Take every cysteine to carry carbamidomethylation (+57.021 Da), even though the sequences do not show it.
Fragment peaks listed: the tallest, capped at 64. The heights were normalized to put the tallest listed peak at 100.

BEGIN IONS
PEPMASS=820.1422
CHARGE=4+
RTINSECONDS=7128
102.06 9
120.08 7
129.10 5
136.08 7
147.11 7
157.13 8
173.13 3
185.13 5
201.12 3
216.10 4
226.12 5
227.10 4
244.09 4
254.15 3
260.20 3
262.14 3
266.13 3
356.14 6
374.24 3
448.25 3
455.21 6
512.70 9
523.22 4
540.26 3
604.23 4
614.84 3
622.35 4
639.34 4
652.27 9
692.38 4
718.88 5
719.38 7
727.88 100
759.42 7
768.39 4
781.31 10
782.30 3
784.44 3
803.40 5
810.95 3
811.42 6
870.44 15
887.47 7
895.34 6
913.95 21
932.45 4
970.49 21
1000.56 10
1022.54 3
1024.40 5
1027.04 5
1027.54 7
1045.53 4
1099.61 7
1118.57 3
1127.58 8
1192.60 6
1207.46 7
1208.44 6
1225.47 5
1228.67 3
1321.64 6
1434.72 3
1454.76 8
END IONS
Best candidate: HQQEEENEGGSILSGFTLEFLEHAFSVDK (confidence 99%)
Modifications: none
Elemental formula: C144H213N37O51
Monoisotopic mass: 3276.5211 Da
Error: +5.7 ppm
Intensity explained: 49%
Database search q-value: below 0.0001
Stretches of unproven order: H1-Q2, Q3-E4, G9-S11, G15-F16, H23-F25, S26-V27
Fragment annotation: 102.06: imm(E), 120.08: imm(F), 129.10: y1-H2O, 147.11: y1, 173.13: internal SI-CO, 201.12: internal SI, 216.10: internal EN-CO, 244.09: internal EN, 262.14: y2, 266.13: b2, 448.25: y4, 512.70: b8++, 523.22: b4, 604.23: b11-H2O++, 652.27: b5, 768.39: y13++, 781.31: b6, 803.40: y7, 870.44: y15++, 895.34: b7, 913.95: y16++, 932.45: y8, 970.49: y17++, 1024.40: b8, 1027.04: y18++, 1027.54: y18++ isotope, 1045.53: y9, 1118.57: y21-H2O++, 1127.58: y21++, 1192.60: y10, 1207.46: b11-H2O, 1208.44: b11-NH3, 1225.47: b11, 1321.64: y11, 1434.72: y12

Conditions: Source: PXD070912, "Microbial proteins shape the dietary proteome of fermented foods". Experimental condition: material: tempeh; extract: SDS lysate, S-Trap tryptic peptides. The digest was prepared with trypsin. Precursors were fragmented using HCD; instrument: Orbitrap Exploris 480.